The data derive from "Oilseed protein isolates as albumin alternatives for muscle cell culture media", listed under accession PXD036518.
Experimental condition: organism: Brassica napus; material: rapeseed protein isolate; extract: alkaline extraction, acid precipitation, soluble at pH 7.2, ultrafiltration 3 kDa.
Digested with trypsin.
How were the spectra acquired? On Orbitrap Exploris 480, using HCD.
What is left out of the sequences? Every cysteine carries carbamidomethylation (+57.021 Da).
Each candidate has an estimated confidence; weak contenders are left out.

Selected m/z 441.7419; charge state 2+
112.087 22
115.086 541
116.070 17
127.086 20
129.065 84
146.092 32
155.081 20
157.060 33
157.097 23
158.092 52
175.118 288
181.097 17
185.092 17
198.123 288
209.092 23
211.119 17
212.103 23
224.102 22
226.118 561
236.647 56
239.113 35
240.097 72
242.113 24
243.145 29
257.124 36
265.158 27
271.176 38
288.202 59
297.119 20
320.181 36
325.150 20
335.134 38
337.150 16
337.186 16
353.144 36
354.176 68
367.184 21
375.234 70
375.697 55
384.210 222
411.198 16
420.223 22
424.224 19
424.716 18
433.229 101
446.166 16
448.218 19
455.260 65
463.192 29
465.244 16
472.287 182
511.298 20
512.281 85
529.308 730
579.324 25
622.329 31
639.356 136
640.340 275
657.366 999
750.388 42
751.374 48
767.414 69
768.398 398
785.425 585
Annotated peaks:
175.118,y1 +R
288.202,y2 +L
375.234,y3 +S
472.287,y4 +P
236.647,y4 2+
529.308,y5 +G
265.158,y5 2+
657.366,y6 +Q
785.425,y7 +Q
226.118,b2 +PQ
354.176,b3 +Q
411.198,b4 +G
158.092,y1-NH3
271.176,y2-NH3
455.260,y4-NH3
511.298,y5-H2O
512.281,y5-NH3
639.356,y6-H2O
640.340,y6-NH3
320.181,y6-H2O 2+
767.414,y7-H2O
768.398,y7-NH3
384.210,y7-H2O 2+
209.092,b2-NH3
337.150,b3-NH3
198.123,a2
433.229,p-NH3 2+
127.086,internal GP-CO
155.081,internal GP
157.097,internal PS-CO
185.092,internal PS
224.102,internal GPS-H2O
242.113,internal GPS
257.124,internal QQ
112.087,immonium R-NH3
Best hit: PQQGPSLR
Chance of being right: 99%
Alternatives: none close
Chemical formula: C37H63N13O12
Bonds covered: 7 of 7
Cleavage: one end was not made by the enzyme